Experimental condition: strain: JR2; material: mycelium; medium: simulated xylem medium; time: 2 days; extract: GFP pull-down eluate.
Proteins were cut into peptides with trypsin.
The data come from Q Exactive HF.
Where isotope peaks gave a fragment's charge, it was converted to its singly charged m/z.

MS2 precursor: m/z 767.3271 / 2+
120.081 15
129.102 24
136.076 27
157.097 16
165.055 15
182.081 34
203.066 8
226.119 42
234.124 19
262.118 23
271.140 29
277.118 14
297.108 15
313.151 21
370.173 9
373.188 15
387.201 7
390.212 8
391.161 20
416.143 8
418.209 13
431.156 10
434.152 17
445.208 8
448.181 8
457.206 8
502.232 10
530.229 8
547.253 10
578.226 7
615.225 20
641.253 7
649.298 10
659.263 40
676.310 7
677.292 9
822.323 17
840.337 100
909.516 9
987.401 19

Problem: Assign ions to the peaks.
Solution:
y1 182.081
y2 297.108
y6 615.225
y8 840.337
y9 987.401
b2 157.097
b3 271.140
b4 418.209
b5 547.253
y8-H2O 822.323
b5-NH3 530.229
b6-H2O 676.310
b6-NH3 677.292
a2 129.102
a4 390.212
internal SD 203.066
internal PQ 226.119
internal NF-CO 234.124
internal NF 262.118
internal FE 277.118
internal PQS 313.151
internal PQSG 370.173
internal FPQ 373.188
internal NFE 391.161
internal PQSGS 457.206
internal EFPQ 502.232
imm. F 120.081
imm. Y 136.076

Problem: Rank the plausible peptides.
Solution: GVNFEFPQSGSSDY, probability 0.99

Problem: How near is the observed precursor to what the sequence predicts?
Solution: The computed m/z is 767.3283; the error is therefore -1.5 ppm.

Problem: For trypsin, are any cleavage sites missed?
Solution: No missed cleavages.